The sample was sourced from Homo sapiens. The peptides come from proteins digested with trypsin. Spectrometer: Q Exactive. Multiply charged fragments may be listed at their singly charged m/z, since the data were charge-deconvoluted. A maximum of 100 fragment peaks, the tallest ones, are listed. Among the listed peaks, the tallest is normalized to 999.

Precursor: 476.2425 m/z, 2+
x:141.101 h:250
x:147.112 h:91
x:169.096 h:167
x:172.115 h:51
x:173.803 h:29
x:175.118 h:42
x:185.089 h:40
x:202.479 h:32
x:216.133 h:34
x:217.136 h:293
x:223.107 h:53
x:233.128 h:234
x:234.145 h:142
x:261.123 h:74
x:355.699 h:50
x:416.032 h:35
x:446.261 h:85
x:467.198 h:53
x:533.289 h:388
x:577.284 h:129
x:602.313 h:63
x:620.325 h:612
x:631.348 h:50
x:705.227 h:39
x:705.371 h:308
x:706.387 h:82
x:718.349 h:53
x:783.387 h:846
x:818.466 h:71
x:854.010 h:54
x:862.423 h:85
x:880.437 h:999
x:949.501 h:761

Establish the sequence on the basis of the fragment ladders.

In neutral form, the 2+ precursor at m/z 476.2425 has a mass of 950.470 Da.

Start at 19.018 (water plus a proton) and follow the y series from the C-terminus:
y1 147.112: +128.094 = K
y2 234.145: +87.033 = S
y? 533.289: +299.144 = perhaps L/I + W (order unknown)
y? 620.325: +87.036 = S
y? 783.387: +163.062 = Y
y? 880.437: +97.050 = P
From the last y ion up to MH+: 71.04 = A

b series, N-terminal end first, starting from the mass of a proton (1.007):
b2 169.096: +168.089 = perhaps A + P (order unknown)
b? 718.349: +549.253 = a gap of unknown composition
From the end of the b ladder to the whole peptide (MH+, less water): 215.12 = perhaps K + S (order unknown)

Result: APYS<gap 299.144>SK, incomplete where a mass is shown.

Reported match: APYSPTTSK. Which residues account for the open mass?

PTT accounts for the 299.144 gap (calc. 299.148).
The whole peptide comes to 950.471 Da, against 950.470 measured.

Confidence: 0.99
Assigned peaks: {"y8": 880.437, "y7": 783.387, "y6": 620.325, "y5": 533.289, "a2": 141.101, "int. PY-28": 233.128, "b2": 169.096, "y2": 234.145, "y1": 147.112, "y8-18": 862.423, "int. PY": 261.123, "y6-18": 602.313, "b7": 718.349, "int. SP": 185.089, "y2-18": 216.133}